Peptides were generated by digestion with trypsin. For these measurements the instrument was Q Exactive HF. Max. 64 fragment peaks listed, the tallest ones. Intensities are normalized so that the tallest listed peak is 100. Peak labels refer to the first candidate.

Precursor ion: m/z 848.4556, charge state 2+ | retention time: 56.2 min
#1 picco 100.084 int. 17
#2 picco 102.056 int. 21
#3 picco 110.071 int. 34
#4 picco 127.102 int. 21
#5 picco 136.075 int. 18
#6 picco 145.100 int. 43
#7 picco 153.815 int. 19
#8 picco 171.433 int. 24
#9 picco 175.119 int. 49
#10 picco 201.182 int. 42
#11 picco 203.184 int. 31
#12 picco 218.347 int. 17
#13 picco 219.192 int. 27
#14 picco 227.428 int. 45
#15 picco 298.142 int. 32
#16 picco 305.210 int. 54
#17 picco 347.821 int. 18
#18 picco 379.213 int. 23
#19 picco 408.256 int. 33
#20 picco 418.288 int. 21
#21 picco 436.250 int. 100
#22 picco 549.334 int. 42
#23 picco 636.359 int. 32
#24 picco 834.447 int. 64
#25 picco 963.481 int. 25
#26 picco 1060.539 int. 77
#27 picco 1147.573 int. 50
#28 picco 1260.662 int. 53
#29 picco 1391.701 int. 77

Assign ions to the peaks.
175.119 y1+, 379.213 y3+, 834.447 y8+, 963.481 y9+, 1060.539 y10+, 1147.573 y11+, 1260.662 y12+, 436.250 b1+, 549.334 b2+, 636.359 b3+, 408.256 a1+, 102.056 immonium E, 305.210 whole tag

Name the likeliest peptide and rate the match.
  [+304.2054]-MLSPEALAAEFGR: almost certain

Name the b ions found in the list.
b1, b2 and b3.

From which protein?
5'-nucleotidase domain-containing protein 1 (NT5DC1, A0A452G1E7), residues 93 to 105.

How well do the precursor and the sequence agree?
Calculated m/z: 848.4557; error: -0.1 ppm.